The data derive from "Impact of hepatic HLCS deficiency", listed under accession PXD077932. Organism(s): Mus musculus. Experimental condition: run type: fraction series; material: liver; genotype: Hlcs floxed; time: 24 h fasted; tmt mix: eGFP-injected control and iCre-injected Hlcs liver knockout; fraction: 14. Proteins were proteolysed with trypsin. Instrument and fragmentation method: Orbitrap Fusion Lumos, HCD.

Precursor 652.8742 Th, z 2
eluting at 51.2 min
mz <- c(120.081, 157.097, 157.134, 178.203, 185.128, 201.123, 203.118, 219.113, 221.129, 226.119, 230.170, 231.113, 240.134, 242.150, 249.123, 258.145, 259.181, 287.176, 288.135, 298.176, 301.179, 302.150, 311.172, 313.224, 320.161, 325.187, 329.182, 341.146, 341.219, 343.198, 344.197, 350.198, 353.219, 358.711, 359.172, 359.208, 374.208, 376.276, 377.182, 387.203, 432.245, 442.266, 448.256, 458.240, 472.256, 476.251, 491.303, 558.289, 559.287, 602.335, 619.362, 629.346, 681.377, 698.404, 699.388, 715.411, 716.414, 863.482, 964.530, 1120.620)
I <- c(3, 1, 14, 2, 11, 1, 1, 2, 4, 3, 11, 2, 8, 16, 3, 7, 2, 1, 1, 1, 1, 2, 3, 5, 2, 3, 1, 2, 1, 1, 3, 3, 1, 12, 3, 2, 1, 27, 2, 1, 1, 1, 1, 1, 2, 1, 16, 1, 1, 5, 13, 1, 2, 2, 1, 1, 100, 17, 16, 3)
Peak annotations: 376.276 = y1, 491.303 = y2, 619.362 = y3, 716.414 = y4, 863.482 = y5, 432.245 = y5^2, 964.530 = y6, 1120.620 = y8, 185.128 = b2, 242.150 = b3, 341.219 = b4, 442.266 = b5, 602.335 = y3-NH3, 698.404 = y4-H2O, 699.388 = y4-NH3, 157.134 = a2, 313.224 = a4, 157.097 = internal GV, 201.123 = internal VT, 221.129 = internal TF-CO, 226.119 = internal PQ, 231.113 = internal TF-H2O, 240.134 = internal GVT-H2O, 249.123 = internal TF, 258.145 = internal GVT, 341.146 = internal PQD, 120.081 = immonium F, 230.170 = cleaved tag
Putative peptide: AIGVTFPQDK[TMT6plex]
Probability correct: 99%
Mods: a TMT 6/10/11-plex tag on K10 | Error: -0.0 ppm | Explained intensity: 82% | Backbone bonds with an ion: 8 of 9 | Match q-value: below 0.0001